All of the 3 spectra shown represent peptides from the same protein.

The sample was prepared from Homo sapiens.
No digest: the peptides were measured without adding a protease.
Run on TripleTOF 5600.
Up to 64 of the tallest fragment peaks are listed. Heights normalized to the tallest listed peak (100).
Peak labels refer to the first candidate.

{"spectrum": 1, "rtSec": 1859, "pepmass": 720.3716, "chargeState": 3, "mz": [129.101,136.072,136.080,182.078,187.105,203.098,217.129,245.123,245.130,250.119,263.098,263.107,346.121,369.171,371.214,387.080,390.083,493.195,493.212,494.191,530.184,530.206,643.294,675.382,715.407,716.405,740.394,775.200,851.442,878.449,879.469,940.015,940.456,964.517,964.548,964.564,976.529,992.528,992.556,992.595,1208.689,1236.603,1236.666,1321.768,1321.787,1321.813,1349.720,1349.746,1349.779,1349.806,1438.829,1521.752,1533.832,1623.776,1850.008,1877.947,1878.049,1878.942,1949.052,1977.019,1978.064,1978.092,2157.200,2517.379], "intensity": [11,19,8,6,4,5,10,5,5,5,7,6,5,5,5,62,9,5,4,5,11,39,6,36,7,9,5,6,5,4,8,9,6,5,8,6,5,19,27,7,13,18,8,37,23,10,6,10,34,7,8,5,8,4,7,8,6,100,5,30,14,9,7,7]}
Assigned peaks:
182.078 → y(1)
346.121 → int(TED)
530.206 → int(PSTED)
675.382 → b(10)++
715.407 → b(11)-NH3++
716.405 → b(5)
879.469 → b(6)
940.015 → b(15)++
964.548 → a(7)
992.556 → b(7)
1208.689 → a(9)
1236.666 → b(9)
1321.768 → a(10)
1349.746 → b(10)
1533.832 → b(12)
1878.942 → b(15)
1978.064 → b(16)
ID: FRKFHYLPFLPSTEDVY
Confidence: near certain
Next best: nothing close

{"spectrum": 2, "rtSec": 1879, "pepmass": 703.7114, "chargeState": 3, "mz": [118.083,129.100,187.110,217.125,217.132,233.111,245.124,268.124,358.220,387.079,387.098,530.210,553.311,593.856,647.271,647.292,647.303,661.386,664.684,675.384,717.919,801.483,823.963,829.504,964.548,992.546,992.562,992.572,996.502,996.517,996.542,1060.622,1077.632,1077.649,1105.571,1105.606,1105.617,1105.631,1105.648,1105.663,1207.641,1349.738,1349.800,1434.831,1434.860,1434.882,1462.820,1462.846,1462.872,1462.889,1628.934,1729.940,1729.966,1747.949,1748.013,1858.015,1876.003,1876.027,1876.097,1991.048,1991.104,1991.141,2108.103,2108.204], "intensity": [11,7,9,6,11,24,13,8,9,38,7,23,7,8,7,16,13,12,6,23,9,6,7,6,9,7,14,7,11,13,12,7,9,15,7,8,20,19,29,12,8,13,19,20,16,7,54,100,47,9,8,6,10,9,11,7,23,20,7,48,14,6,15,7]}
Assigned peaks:
118.083 → y(1)
233.111 → y(2)
530.210 → int(PSTED)
553.311 → b(8)++
647.292 → y(6)
675.384 → b(10)++
801.483 → a(6)
823.963 → b(13)++
829.504 → b(6)
964.548 → a(7)
992.546 → b(7)
996.517 → b(16)++
1077.632 → a(8)
1105.631 → b(8)
1349.738 → b(10)
1434.831 → a(11)
1462.846 → b(11)
1628.934 → b(13)-H2O
1729.966 → b(14)-H2O
1747.949 → b(14)
ID: LFRKFHYLPFLPSTEDV
Confidence: near certain
Next best: nothing close

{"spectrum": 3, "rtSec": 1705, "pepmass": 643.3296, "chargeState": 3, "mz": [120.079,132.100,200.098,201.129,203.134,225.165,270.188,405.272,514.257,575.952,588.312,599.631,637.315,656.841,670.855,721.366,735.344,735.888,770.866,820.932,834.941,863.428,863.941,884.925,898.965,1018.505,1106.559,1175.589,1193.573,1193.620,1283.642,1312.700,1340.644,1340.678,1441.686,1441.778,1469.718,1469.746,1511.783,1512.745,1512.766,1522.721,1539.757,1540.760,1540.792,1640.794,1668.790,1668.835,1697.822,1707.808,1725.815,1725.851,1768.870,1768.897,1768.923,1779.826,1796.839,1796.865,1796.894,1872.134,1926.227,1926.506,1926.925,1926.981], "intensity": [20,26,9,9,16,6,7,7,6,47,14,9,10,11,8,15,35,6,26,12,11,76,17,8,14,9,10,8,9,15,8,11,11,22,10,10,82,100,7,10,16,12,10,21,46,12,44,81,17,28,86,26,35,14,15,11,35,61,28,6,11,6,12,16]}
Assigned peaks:
120.079 → imm. F
132.100 → y(1)
203.134 → y(2)
270.188 → b(2)
588.312 → y(6)
637.315 → parent-H2O+++
670.855 → b(11)++
735.344 → y(7)
770.866 → b(13)++
834.941 → b(14)++
863.428 → b(15)++
863.941 → b(15)++ isotope
898.965 → b(16)++
1018.505 → b(8)-NH3
1106.559 → b(9)
1175.589 → b(10)-H2O
1193.620 → b(10)
1312.700 → a(11)
1340.678 → b(11)
1469.718 → b(12)
1511.783 → y(14)-H2O
1512.745 → y(14)-NH3
1512.766 → a(13)
1522.721 → b(13)-H2O
1540.760 → b(13)
1640.794 → y(15)-H2O
1668.835 → b(14)
1707.808 → b(15)-H2O
1725.851 → b(15)
1768.870 → a(16)
1779.826 → b(16)-NH3
1796.865 → b(16)
ID: RLEEFGRFASFEAQGAL
Confidence: near certain
Next best: nothing close

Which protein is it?
HLA class II histocompatibility antigen, DR alpha chain (HLA-DRA, P01903).

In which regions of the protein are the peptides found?
RLEEFGRFASFEAQGAL (69-85), LFRKFHYLPFLPSTEDV (169-185), FRKFHYLPFLPSTEDVY (170-186).

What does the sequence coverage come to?
Coverage 14% (35/254 residues).